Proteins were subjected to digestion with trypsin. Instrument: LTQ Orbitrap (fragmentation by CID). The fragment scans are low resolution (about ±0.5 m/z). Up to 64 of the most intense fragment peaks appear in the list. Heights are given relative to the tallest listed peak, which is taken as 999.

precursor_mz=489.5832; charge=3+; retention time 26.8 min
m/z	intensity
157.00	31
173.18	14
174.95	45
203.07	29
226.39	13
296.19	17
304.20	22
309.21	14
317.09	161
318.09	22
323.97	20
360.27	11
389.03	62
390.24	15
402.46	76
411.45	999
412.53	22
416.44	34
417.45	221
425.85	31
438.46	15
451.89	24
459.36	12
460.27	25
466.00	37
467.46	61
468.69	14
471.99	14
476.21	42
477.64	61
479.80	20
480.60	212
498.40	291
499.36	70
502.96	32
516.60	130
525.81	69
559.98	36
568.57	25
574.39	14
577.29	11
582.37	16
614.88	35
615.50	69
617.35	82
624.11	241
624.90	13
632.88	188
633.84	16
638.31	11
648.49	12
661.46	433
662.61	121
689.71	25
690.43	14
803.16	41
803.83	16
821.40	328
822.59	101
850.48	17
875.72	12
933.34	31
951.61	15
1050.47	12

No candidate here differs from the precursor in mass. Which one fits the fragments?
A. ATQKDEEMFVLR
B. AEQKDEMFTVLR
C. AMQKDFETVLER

Answer: C
Count the b and y ions that match: 4 for A, 4 for B and 18 for C.

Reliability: confident, 99%
Interpreted peaks: 203.07 is b2, 304.20 is y2, 417.45 is y3, 425.85 is b7++, 467.46 is b8-H2O++, 476.21 is b8++, 498.40 is y4-H2O, 525.81 is b9++, 559.98 is y9-H2O++, 617.35 is y5, 624.11 is y10-H2O++, 632.88 is y10++